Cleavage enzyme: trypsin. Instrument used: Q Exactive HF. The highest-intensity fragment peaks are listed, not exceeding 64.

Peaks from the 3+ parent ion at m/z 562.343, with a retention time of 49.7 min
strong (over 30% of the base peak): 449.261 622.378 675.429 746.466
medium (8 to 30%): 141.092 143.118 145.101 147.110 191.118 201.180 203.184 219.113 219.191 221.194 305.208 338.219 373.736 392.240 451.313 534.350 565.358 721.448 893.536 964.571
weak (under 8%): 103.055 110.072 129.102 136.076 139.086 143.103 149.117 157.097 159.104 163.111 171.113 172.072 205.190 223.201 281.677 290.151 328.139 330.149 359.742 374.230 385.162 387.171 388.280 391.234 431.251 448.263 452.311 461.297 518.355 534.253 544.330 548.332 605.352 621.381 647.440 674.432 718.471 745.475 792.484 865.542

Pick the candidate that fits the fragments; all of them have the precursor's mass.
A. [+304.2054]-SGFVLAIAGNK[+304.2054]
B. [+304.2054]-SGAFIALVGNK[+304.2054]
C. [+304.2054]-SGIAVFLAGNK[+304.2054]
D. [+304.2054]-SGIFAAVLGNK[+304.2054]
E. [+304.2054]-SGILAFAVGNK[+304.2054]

E fits best. Matching the b and y ions to the spectrum gives 5 for A, 7 for B, 5 for C, 5 for D and 11 for E.

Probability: 99%
Peak annotations:
ion	m/z
internal VG-CO	129.102
internal GI-CO	143.118
internal VG	157.097
internal GI	171.113
internal GN	172.072
internal AF-CO	191.118
internal AF	219.113
tag ion	305.208
b1	392.240
b2-H2O	431.251
b2	449.261
y1	451.313
a3	534.350
b3-H2O	544.330
y2-NH3	548.332
y2	565.358
y3-NH3	605.352
y3	622.378
b4	675.429
a5	718.471
y4	721.448
b5	746.466
y5	792.484
a6	865.542
b6	893.536
b7	964.571